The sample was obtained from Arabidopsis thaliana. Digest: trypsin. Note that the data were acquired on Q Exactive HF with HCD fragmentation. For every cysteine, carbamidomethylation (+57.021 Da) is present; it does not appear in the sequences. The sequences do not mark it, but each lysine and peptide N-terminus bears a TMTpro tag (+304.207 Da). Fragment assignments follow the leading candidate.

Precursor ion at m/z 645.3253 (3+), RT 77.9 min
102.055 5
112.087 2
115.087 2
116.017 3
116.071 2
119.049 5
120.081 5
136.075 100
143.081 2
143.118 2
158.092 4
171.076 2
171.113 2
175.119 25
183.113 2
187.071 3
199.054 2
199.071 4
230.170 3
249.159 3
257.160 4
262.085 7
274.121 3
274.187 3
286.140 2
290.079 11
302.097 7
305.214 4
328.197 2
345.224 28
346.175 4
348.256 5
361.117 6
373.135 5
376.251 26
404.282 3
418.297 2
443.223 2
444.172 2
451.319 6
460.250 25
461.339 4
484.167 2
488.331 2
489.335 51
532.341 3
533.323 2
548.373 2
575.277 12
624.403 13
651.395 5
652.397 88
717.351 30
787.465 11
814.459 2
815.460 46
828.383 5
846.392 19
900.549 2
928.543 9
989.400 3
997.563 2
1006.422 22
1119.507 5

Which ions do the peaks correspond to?
175.119,y1
274.187,y2
345.224,y3
460.250,y4
575.277,y5
717.351,y7
846.392,y8
1006.422,y9
1119.507,y10
376.251,b1
489.335,b2
652.397,b3
815.460,b4
928.543,b5
158.092,y1-NH3
257.160,y2-NH3
328.197,y3-NH3
443.223,y4-NH3
828.383,y8-H2O
989.400,y9-NH3
348.256,a1
461.339,a2
624.403,a3
787.465,a4
900.549,a5
115.087,AA-CO internal
143.081,AA internal
143.118,AV-CO internal
171.113,AV internal
187.071,AD internal
262.085,CE-CO internal
274.121,LC internal
286.140,DAV internal
290.079,CE internal
302.097,ADD internal
361.117,CEA internal
373.135,AADD internal
102.055,imm(E)
112.087,imm(R-NH3)
136.075,imm(Y)
305.214,tag ion

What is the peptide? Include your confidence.
ALYYLCEAADDAVR [99%]

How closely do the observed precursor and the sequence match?
The theoretical value, m/z 645.3265, yields a relative error of -1.8 ppm.

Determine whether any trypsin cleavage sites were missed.
No.